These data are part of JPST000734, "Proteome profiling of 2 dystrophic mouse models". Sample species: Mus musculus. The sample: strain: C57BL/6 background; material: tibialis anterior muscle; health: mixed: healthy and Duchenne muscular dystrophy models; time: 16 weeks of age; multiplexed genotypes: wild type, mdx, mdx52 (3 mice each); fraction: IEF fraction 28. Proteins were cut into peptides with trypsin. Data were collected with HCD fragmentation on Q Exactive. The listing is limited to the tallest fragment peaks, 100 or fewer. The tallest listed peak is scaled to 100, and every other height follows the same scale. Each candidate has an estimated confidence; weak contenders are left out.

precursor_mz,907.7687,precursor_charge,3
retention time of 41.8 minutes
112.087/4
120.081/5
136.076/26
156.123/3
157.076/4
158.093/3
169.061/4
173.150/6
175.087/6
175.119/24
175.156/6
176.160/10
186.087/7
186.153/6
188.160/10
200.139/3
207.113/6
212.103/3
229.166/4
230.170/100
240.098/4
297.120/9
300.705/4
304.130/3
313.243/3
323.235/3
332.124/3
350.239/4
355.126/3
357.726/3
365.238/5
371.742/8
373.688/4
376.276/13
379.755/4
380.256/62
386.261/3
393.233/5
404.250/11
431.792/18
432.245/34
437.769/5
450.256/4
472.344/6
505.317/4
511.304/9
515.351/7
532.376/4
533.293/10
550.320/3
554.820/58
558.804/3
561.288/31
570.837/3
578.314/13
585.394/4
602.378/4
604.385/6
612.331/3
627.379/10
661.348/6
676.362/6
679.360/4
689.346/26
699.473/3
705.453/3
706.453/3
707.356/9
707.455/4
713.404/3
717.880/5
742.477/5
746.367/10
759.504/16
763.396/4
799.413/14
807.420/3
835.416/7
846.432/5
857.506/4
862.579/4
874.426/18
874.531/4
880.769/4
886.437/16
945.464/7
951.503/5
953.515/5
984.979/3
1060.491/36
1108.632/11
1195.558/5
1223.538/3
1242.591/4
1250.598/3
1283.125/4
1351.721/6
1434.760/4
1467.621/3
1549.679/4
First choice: (+229.16)-W(+15.99)EQGQADYM(+15.99)GADSFDNIK(+229.16)R (90%)
PTMs: a TMT 6/10/11-plex tag on the N-terminus, oxidation on W1, oxidation on M9 and a TMT 6/10/11-plex tag on K18
Chemical formula: C112[13C]8H179N29[15N]2O39S
Cleavages seen: 16 of 18
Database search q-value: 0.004
Identified fragments:
175.119: y1 +R
532.376: y2 +K(+229.16)
323.235: y3^2+ +I
759.504: y4 +N
380.256: y4^2+
874.531: y5 +D
437.769: y5^2+
511.304: y6^2+ +F
1108.632: y7 +S
554.820: y7^2+
612.331: y8^2+ +D
1351.721: y10 +GA
676.362: y10^2+
432.245: b1 +(+229.16)-W(+15.99)
561.288: b2 +E
689.346: b3 +Q
746.367: b4 +G
874.426: b5 +Q
945.464: b6 +A
1060.491: b7 +D
158.093: y1-17
515.351: y2-17
742.477: y4-17
371.742: y4-17^2+
857.506: y5-17
1434.760: y11-64
1549.679: b12-64
404.250: a1
533.293: a2
661.348: a3
846.432: a5
886.437: prec-64^3+
186.087: int QG
585.394: int NIK(+229.16)
112.087: imm R-17
120.081: imm F
136.076: imm Y
230.170: intact tag